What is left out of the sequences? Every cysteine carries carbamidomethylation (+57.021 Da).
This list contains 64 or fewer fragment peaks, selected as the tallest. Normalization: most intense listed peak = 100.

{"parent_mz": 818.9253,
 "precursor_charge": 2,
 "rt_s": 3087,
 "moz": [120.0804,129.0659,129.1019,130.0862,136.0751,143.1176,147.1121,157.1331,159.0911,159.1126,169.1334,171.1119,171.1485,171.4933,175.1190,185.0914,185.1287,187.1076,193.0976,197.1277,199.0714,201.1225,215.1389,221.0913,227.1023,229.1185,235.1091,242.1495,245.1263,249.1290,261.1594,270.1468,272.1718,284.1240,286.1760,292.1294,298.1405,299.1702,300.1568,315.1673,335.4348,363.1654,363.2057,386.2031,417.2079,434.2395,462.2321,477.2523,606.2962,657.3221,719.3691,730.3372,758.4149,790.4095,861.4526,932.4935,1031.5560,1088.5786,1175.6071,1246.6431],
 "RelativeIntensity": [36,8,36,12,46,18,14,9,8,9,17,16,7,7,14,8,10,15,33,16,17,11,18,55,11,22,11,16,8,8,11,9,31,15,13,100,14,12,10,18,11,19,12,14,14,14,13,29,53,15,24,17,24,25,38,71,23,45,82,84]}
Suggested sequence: GYAVASGVAAAIEACVK
Match probability: 99%
Modifications: only the fixed ones | Calculated mass: 1635.8290 Da | Precursor error: +4.3 ppm | Explained intensity: 66% | Bond coverage: 13 of 16 | Source protein: 4Fe-4S binding domain protein (ANACAC_03651, B0MJ46) | Residues: 399-415 | Species: Anaerostipes caccae | Observed mass: 1635.836 Da
Labelled peaks: y1-H2O = 129.1019, y1-NH3 = 130.0862, imm(Y) = 136.0751, int AV-CO = 143.1176, y1 = 147.1121, int AI-CO = 157.1331, int AV = 171.1119, int AI = 185.1287, a2 = 193.0976, b2 = 221.0913, int YA = 235.1091, int AVA = 242.1495, b3 = 292.1294, int GVAA = 299.1702, int VASG = 315.1673, a5 = 434.2395, b5 = 462.2321, y4 = 477.2523, b7 = 606.2962, y6 = 719.3691, y7 = 790.4095, y8 = 861.4526, y9 = 932.4935, b12 = 1031.5560, y11 = 1088.5786, y12 = 1175.6071, y13 = 1246.6431

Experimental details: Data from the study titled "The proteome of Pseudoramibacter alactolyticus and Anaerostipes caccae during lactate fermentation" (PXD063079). Organisms in this study: Anaerostipes caccae and Pseudoramibacter alactolyticus. Digest: trypsin. The mass spectrometer used was Q Exactive, with HCD as the fragmentation method.